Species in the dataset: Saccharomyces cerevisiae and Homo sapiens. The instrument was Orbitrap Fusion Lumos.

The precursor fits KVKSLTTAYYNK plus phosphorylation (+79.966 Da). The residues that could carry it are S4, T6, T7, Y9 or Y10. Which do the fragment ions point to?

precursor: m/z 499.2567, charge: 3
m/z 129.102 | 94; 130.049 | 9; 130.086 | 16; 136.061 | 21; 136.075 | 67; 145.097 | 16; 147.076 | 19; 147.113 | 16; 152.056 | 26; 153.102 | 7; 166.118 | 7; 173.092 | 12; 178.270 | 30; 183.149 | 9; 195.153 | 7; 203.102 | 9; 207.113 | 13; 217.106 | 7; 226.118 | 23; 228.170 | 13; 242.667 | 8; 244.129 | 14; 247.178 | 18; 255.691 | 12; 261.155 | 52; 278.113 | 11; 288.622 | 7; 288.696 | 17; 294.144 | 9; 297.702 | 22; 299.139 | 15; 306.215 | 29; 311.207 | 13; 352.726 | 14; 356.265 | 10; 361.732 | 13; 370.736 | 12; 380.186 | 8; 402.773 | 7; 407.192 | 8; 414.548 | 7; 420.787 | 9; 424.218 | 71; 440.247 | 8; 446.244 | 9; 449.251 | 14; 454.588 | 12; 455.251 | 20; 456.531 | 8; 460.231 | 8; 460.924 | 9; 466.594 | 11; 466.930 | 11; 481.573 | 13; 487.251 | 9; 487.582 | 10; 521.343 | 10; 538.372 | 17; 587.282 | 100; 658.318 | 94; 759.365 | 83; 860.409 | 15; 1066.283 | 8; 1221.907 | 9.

A modification at S4 accounts for y8++ at 487.251 and y7 at 860.409, whereas one at T6 does not. Supporting ion data: y8++ at 487.251, y6 at 759.365 and y7 at 860.409. Fit: S4, not T7. y4 at 587.282, y5 at 658.318 and y6 at 759.365 can be matched with the modification on S4, but not with it on Y9. S4 bears the modification, and the peptide is KVKS(ph)LTTAYYNK.

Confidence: very high
Peaks accounted for:
mz,ion
147.113,y1
261.155,y2
424.218,y3
587.282,y4
294.144,y4++
658.318,y5
759.365,y6
380.186,y6++
860.409,y7
487.251,y8++
228.170,b2
356.265,b3
129.102,y1-H2O
130.086,y1-NH3
244.129,y2-NH3
407.192,y3-NH3
538.372,b5-H3PO4
370.736,b7-H3PO4++
466.594,parent-H3PO4+++
145.097,internal-TA-CO
173.092,internal-TA
203.102,internal-TT
278.113,internal-YN
136.075,imm. Y
466.930,parent-H3PO4+++ isotope